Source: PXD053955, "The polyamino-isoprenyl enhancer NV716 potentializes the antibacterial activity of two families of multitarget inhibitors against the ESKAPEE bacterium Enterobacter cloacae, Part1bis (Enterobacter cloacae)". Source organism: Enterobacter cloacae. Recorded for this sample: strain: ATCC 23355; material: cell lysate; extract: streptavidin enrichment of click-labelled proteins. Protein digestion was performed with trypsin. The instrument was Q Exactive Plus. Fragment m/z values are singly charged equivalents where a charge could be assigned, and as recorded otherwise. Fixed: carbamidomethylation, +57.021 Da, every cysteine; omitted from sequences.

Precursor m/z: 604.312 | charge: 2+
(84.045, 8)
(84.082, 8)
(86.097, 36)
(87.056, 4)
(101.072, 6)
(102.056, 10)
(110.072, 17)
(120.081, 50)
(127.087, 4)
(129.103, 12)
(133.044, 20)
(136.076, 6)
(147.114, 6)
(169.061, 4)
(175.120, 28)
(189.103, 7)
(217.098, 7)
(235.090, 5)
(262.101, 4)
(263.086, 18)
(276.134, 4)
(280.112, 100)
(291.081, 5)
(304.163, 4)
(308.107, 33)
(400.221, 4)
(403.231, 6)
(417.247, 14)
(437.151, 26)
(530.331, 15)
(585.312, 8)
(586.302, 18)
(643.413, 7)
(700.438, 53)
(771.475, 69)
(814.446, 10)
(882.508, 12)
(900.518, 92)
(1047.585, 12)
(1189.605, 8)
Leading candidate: CFEAGLILER (very strong)
PTMs: only the fixed ones | Elemental formula: C53H86N14O16S | Calculated monoisotopic mass: 1206.6067 Da | Intensity explained: 78% | Cleavages seen: 9 of 9 | Neutral mass: 1206.609 Da
Annotation: 84.045 = Imm-E-H2O | 86.097 = Imm-L/I | 102.056 = Imm-E | 120.081 = Imm-F | 133.044 = a1 | 175.120 = y1 | 280.112 = a2 | 304.163 = y2 | 308.107 = b2 | 400.221 = y3-NH3 | 417.247 = y3 | 437.151 = b3 | 530.331 = y4 | 643.413 = y5 | 700.438 = y6 | 771.475 = y7 | 882.508 = y8-H2O | 900.518 = y8 | 1047.585 = y9